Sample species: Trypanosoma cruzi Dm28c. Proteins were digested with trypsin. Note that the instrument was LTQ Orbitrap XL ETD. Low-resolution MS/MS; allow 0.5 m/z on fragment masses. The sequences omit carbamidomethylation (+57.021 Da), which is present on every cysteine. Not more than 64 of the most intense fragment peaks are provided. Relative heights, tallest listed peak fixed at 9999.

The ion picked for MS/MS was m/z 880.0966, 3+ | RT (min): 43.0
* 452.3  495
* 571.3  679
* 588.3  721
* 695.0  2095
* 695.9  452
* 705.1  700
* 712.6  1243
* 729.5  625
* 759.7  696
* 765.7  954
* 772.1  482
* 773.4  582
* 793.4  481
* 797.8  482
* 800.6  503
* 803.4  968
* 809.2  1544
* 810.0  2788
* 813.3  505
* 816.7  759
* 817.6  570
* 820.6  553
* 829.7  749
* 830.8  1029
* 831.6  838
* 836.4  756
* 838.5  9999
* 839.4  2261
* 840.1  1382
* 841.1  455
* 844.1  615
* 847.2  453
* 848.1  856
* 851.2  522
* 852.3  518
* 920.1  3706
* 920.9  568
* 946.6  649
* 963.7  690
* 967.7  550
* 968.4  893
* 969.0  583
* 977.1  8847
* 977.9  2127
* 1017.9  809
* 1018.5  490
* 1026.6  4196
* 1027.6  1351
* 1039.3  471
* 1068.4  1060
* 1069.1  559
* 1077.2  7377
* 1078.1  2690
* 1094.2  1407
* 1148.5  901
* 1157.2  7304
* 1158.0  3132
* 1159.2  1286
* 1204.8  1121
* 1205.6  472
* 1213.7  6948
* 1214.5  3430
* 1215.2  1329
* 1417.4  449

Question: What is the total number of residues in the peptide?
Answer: The peptide has 23 residues.

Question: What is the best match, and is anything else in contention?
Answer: IVLCTVNYGTESPVSDAEDEKRR
Reliability: very strong, 99%

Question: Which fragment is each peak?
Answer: 588.3: y4, 452.3: y7^2, 1018.5: y8, 695.0: y12^2, 759.7: y13^2, 810.0: y14^2, 838.5: y15^2, 920.1: y16^2, 977.1: y17^2, 1026.6: y18^2, 1077.2: y19^2, 1157.2: y20^2, 1213.7: y21^2, 800.6: b7, 963.7: b8, 571.3: y4-NH3, 1068.4: y19-H2O^2 or y19-NH3^2, 1148.5: y20-NH3^2 or y20-H2O^2, 1204.8: y21-H2O^2 or y10

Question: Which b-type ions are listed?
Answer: b7 and b8.

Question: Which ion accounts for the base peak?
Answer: The annotation at m/z 838.5 is y15^2, which stands for the last 15 residues (GTESPVSDAEDEKRR), charge 2+.

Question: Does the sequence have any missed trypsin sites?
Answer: The peptide has 2, after K21 and R22.

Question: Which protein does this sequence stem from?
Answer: C2 domain-containing protein (TCDM_02909, V5BUV0), residues 417 to 439.